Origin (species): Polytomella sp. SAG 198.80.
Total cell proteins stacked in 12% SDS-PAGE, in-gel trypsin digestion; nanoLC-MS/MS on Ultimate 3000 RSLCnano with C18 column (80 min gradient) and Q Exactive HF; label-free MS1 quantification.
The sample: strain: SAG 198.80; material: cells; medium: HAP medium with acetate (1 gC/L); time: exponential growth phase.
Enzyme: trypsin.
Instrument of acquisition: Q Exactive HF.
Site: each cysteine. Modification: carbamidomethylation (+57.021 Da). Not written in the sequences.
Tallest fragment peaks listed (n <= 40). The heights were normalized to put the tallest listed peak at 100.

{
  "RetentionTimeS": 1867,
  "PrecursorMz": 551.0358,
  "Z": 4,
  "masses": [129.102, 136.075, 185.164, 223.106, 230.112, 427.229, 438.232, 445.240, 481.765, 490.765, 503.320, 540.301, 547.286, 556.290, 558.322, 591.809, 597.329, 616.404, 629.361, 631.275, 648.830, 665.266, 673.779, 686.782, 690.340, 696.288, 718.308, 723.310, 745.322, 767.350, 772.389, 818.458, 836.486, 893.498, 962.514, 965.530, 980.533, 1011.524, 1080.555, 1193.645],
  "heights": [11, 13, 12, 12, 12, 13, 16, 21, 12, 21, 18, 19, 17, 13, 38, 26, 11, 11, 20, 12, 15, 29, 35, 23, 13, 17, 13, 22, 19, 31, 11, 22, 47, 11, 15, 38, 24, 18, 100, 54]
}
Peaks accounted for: y4+ = 503.320, y5+ = 616.404, y7+ = 836.486, y8+ = 965.530, y9+ = 1080.555, y10+ = 1193.645, y10++ = 597.329, b5+ = 445.240, b6+ = 558.322, b7+ = 629.361, y1-H2O+ = 129.102, b5-H2O+ = 427.229, Y immonium = 136.075
Sequence: KTGGTLAESYLDEGYILDKK 0.90
Modified residues: none
Formula: C98H157N23O34
Calculated monoisotopic mass: 2200.1263 Da
Precursor error: -5.6 ppm
Cleavages seen: 9 of 19
Precursor neutral mass: 2200.114 Da
Order not fixed by the main ion series: K1-T5, E8-Y10, G14-Y15, L17-K20